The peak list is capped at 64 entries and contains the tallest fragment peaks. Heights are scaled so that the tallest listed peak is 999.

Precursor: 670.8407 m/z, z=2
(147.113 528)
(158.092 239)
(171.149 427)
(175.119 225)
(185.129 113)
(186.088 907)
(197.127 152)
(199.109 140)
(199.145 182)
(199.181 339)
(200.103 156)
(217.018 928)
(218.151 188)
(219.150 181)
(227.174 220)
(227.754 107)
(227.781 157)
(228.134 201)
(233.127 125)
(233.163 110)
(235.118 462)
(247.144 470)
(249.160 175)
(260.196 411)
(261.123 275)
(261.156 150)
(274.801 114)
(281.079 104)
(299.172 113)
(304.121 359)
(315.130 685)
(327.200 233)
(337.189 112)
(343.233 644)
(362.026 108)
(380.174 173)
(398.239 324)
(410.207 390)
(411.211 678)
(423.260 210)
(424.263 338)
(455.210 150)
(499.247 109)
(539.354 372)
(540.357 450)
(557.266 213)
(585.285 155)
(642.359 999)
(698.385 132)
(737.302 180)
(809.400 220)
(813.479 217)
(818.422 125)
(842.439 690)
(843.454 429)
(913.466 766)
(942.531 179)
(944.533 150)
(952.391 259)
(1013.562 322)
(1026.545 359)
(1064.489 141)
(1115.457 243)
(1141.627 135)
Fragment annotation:
186.088  b2
913.466  y9
842.439  y8
315.130  b3
410.207  b4-H2O
1026.545  y10
158.092  a2
175.119  y1
809.400  b9-H2O
585.285  y5
698.385  y6
499.247  b5
Top candidate: NAEIAGSIAAHMR (firm, 99%)
Modifications: none | Chemical formula: C55H93N19O18S | Precursor error: +0.1 ppm | Protein's organism: Bos taurus | Order taken from the database: N1-A2, G6-S7, A9-M12
Likely interfering peptide: VVQAVSTDPVPVK (2+), giving y1 147.113, b2 199.145, b3 327.200, y3 343.233, b4 398.239, y5 539.354

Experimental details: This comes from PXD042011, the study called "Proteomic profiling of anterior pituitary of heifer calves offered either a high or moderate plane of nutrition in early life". organism=Bos taurus. Sample conditions: material: anterior pituitary; time: 21 weeks of age. Digestion enzyme: trypsin. Acquisition: HCD on Q Exactive HF.